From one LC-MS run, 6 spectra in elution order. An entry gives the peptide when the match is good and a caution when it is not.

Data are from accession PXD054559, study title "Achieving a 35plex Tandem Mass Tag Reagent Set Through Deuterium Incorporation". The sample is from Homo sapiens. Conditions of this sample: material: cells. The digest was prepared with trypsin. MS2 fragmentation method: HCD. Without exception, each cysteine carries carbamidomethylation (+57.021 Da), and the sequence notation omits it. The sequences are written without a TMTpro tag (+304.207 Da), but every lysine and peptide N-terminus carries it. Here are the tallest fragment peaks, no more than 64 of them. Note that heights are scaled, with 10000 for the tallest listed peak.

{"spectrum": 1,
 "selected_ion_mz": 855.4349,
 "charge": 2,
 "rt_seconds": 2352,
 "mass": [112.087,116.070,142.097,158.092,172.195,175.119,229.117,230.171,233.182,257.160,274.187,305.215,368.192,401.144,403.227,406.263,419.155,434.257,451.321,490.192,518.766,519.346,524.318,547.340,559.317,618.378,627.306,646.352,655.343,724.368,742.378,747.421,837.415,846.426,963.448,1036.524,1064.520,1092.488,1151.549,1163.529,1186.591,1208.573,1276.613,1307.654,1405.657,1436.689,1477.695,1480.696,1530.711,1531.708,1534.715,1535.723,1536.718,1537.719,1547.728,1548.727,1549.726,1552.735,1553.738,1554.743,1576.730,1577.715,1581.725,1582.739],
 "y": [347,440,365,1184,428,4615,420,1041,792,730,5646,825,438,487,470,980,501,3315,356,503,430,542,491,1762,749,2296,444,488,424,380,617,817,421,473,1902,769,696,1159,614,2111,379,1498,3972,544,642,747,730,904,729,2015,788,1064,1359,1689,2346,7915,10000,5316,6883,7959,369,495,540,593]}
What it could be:
* ELAED[Dehydrated]GYSGVEVR: 85%
* none of these: 15%
Theoretical neutral mass: 1708.8593 Da
Precursor error: -2.4 ppm
Bonds covered: 10 of 12
Taxon: Homo sapiens
Precursor neutral mass: 1708.855 Da
Fragment matches: 112.087 = immonium R-NH3 | 158.092 = y1-NH3 | 175.119 = y1 | 257.160 = y2-NH3 | 274.187 = y2 | 305.215 = tag ion | 403.227 = y3 | 406.263 = a1 | 434.257 = b1 | 519.346 = a2 | 547.340 = b2 | 559.317 = y5 | 618.378 = b3 | 646.352 = y6 | 747.421 = b4 | 846.426 = precursor-H2O^2 | 963.448 = y9 | 1036.524 = a7 | 1064.520 = b7 | 1092.488 = y10 | 1151.549 = b8 | 1163.529 = y11 | 1208.573 = b9 | 1276.613 = y12 | 1307.654 = b10 | 1436.689 = b11

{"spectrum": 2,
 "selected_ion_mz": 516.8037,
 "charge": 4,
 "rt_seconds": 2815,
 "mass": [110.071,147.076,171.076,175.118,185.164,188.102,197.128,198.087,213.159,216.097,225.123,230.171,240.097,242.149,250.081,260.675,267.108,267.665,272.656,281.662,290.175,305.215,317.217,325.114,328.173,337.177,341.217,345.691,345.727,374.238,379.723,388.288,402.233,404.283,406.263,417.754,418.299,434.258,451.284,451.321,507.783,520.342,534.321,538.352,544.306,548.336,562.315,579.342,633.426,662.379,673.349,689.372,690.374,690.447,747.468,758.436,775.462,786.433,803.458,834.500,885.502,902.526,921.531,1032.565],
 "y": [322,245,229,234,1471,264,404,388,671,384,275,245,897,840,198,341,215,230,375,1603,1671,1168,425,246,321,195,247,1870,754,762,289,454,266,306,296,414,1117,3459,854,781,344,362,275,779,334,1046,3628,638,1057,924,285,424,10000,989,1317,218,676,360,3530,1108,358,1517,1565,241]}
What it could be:
* EQQIVIQSSGGLS[Dehydrated]K: 80%
* none of these: 20%
Precursor neutral mass: 2063.186 Da
Fragment matches: 185.164 = int. IV-CO | 188.102 = int. QS-CO | 198.087 = int. QS-H2O | 213.159 = int. IV | 216.097 = int. QS | 242.149 = int. QI | 260.675 = y2^2 | 305.215 = tag ion | 317.217 = y3^2 | 341.217 = int. QIV | 345.727 = y4^2 | 374.238 = y5^2 | 406.263 = a1 | 417.754 = y6^2 | 434.258 = b1 | 451.321 = y1 | 520.342 = y2 | 534.321 = a2 | 544.306 = b2-H2O | 562.315 = b2 | 633.426 = y3 | 662.379 = a3 | 673.349 = b3-NH3 | 690.374 = b3 | 690.447 = y4 | 747.468 = y5 | 775.462 = a4 | 786.433 = b4-NH3 | 803.458 = b4 | 834.500 = y6 | 885.502 = b5-NH3 | 902.526 = b5 | 921.531 = y7 | 1032.565 = y8-NH3

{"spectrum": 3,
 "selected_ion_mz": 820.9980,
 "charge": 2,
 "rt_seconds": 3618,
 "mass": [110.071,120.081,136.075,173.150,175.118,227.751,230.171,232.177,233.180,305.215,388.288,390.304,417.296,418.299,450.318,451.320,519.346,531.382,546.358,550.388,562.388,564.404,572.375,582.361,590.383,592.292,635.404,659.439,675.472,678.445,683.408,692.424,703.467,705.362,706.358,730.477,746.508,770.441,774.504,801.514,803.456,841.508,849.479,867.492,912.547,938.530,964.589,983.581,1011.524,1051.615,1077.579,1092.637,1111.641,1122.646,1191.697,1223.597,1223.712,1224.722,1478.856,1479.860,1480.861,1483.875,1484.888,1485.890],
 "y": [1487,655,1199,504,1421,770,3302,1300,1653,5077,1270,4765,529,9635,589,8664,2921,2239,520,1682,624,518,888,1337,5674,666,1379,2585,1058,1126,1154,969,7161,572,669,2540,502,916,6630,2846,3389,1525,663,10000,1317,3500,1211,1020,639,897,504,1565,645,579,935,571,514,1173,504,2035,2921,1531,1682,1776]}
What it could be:
* ITALAPSTMK: 99%
Theoretical neutral mass: 1639.9828 Da
Precursor error: -0.8 ppm
Bonds covered: 9 of 9
Precursor neutral mass: 1639.981 Da
Fragment matches: 305.215 = tag ion | 390.304 = a1 | 418.299 = b1 | 451.320 = y1 | 519.346 = b2 | 562.388 = a3 | 572.375 = b3-H2O | 582.361 = y2 | 590.383 = b3 | 675.472 = a4 | 683.408 = y3 | 703.467 = b4 | 746.508 = a5 | 770.441 = y4 | 774.504 = b5 | 849.479 = y5-H2O | 867.492 = y5 | 938.530 = y6 | 1051.615 = y7 | 1122.646 = y8

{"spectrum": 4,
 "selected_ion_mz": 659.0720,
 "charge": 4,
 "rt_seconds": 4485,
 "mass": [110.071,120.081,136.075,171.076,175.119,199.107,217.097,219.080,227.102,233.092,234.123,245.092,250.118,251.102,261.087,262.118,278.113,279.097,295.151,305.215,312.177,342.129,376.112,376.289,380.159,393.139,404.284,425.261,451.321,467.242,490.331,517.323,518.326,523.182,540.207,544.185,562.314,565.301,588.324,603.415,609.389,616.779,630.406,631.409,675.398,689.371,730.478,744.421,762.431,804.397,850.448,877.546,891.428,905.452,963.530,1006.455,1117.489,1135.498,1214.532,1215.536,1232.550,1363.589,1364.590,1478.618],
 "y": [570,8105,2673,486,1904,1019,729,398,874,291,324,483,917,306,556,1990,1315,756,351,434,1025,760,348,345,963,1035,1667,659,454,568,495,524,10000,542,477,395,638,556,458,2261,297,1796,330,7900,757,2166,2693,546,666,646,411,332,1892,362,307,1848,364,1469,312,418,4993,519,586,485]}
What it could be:
* VNIVFNYDMPEDSDTYLHR at M+1: 98%
Theoretical neutral mass: 2631.2600 Da
Bonds covered: 17 of 18
Taxon: Homo sapiens
Precursor neutral mass: 2632.259 Da (M+1 peak)
Fragment matches: 110.071 = immonium H | 120.081 = immonium F | 136.075 = immonium Y | 175.119 = y1 | 199.107 = int. PE-CO | 227.102 = int. PE | 234.123 = int. FN-CO | 250.118 = int. NY-CO | 251.102 = int. YD-CO | 262.118 = int. FN | 278.113 = int. NY | 279.097 = int. YD | 295.151 = y2-NH3 | 305.215 = tag ion | 312.177 = y2 | 342.129 = int. PED | 376.289 = a1 | 393.139 = int. NYD | 404.284 = b1 | 425.261 = y3 | 490.331 = a2 | 518.326 = b2 | 540.207 = int. FNYD | 544.185 = int. PEDSD | 588.324 = y4 | 603.415 = a3 | 616.779 = y10^2 | 631.409 = b3 | 689.371 = y5 | 730.478 = b4 | 804.397 = y6 | 877.546 = b5 | 891.428 = y7 | 1006.455 = y8 | 1117.489 = y9-H2O | 1135.498 = y9 | 1214.532 = y10-H2O | 1215.536 = y10-H2O isotope | 1232.550 = y10 | 1363.589 = y11 | 1364.590 = y11 isotope | 1478.618 = y12

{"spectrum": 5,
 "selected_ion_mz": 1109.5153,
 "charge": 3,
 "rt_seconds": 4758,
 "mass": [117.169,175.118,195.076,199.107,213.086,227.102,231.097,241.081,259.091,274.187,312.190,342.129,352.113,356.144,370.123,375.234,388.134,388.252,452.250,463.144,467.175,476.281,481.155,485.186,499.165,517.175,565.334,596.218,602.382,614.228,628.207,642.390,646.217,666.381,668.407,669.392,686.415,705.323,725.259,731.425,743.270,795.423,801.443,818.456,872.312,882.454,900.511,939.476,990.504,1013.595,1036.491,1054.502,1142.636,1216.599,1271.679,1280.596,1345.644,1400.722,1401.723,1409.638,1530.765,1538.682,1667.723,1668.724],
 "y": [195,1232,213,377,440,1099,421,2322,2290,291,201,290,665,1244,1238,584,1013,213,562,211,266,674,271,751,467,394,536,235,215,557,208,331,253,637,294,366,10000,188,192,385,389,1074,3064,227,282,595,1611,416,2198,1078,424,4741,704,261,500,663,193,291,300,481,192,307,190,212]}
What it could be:
* M[Oxidation]LTESGDPEEEEEEEEELVDPLTTVR at M+1: 99%
Theoretical neutral mass: 3324.5251 Da
Bonds covered: 22 of 25
Precursor neutral mass: 3325.524 Da (M+1 peak)
Fragment matches: 175.118 = y1 | 199.107 = int. PE-CO | 213.086 = int. DP | 227.102 = int. PE | 231.097 = int. TE | 241.081 = int. EE-H2O | 259.091 = int. EE | 274.187 = y2 | 312.190 = int. PLT | 342.129 = int. DPE | 356.144 = int. PEE | 370.123 = int. EEE-H2O | 375.234 = y3 | 388.134 = int. EEE | 452.250 = b1 | 476.281 = y4 | 485.186 = int. PEEE | 517.175 = int. EEEE | 565.334 = b2 | 602.382 = b3-CH4SO | 614.228 = int. PEEEE | 666.381 = b3 | 668.407 = y6-H2O | 669.392 = y6-NH3 | 686.415 = y6 | 731.425 = b4-CH4SO | 743.270 = int. PEEEEE | 795.423 = b4 | 801.443 = y7 | 818.456 = b5-CH4SO | 882.454 = b5 | 900.511 = y8 | 939.476 = b6 | 990.504 = b7-CH4SO | 1013.595 = y9 | 1036.491 = b7-H2O | 1054.502 = b7 | 1142.636 = y10 | 1216.599 = b9-CH4SO | 1271.679 = y11 | 1280.596 = b9 | 1345.644 = b10-CH4SO | 1400.722 = y12 | 1401.723 = y12 isotope | 1409.638 = b10 | 1538.682 = b11 | 1667.723 = b12 | 1668.724 = b12 isotope

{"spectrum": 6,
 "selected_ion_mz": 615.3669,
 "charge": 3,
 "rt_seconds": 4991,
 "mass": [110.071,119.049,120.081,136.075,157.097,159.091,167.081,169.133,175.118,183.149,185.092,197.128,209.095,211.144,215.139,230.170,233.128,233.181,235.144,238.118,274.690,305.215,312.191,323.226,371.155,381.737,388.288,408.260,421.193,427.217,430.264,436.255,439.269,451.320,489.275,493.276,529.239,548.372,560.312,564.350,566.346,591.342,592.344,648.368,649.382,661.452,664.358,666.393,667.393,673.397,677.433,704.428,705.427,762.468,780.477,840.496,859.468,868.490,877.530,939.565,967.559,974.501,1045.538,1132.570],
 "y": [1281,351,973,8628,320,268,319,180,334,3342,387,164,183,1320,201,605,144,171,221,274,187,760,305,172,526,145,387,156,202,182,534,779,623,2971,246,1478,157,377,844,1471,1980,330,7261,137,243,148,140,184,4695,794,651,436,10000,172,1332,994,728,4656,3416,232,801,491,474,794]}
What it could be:
* MGVIYVPLTDK: 99%
Theoretical neutral mass: 1843.0774 Da
Precursor error: +0.8 ppm
Bonds covered: 10 of 10
Taxon: Homo sapiens
Precursor neutral mass: 1843.079 Da
Fragment matches: 136.075 = immonium Y | 157.097 = int. GV | 169.133 = int. VP-CO | 183.149 = int. PL-CO | 197.128 = int. VP | 211.144 = int. PL | 215.139 = int. LT | 305.215 = tag ion | 312.191 = int. PLT | 381.737 = y4-H2O^2 | 408.260 = a1 | 427.217 = int. PLTD | 430.264 = y5-H2O^2 | 436.255 = b1 | 439.269 = y5^2 | 451.320 = y1 | 493.276 = b2 | 564.350 = a3 | 566.346 = y2 | 592.344 = b3 | 649.382 = y3-H2O | 667.393 = y3 | 677.433 = a4 | 705.427 = b4 | 762.468 = y4-H2O | 780.477 = y4 | 840.496 = a5 | 868.490 = b5 | 877.530 = y5 | 939.565 = a6 | 967.559 = b6